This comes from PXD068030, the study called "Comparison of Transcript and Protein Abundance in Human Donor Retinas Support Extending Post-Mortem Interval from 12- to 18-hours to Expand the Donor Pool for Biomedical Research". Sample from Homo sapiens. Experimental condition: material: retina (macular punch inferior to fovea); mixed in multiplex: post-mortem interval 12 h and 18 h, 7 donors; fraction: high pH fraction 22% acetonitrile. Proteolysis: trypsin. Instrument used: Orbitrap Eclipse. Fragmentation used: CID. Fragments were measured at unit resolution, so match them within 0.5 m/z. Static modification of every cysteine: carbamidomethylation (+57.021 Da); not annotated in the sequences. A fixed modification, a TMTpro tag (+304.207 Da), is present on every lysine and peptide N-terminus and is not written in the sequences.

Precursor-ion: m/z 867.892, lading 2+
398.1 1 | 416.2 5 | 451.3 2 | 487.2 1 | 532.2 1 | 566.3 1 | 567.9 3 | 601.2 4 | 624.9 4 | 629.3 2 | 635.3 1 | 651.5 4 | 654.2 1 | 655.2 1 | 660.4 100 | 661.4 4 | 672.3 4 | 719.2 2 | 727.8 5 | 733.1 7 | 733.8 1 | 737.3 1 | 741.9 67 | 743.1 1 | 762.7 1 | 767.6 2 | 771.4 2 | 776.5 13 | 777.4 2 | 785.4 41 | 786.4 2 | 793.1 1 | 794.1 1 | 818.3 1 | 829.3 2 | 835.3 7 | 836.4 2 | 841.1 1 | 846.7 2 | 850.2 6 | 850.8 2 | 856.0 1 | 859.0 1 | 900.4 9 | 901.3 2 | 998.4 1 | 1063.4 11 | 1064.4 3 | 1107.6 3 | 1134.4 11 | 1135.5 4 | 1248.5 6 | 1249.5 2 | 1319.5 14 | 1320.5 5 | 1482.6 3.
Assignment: GTCNYYANAYSF, 99%
Share of listed intensity explained: 24%
Source protein: Collagen alpha-1(IV) chain (COL4A1, P02462)
Neutral mass: 1733.769 Da
Peptide ends: one end was not made by the enzyme
What each peak is: 416.2 y3 | 487.2 y4 | 601.2 y5 | 672.3 y6 | 719.2 b4-H2O | 835.3 y7 | 836.4 y7 isotope | 900.4 b5 | 901.3 b5 isotope | 1063.4 b6 | 1064.4 b6 isotope | 1134.4 b7 | 1135.5 b7 isotope | 1248.5 b8 | 1249.5 b8 isotope | 1319.5 b9 | 1320.5 b9 isotope | 1482.6 b10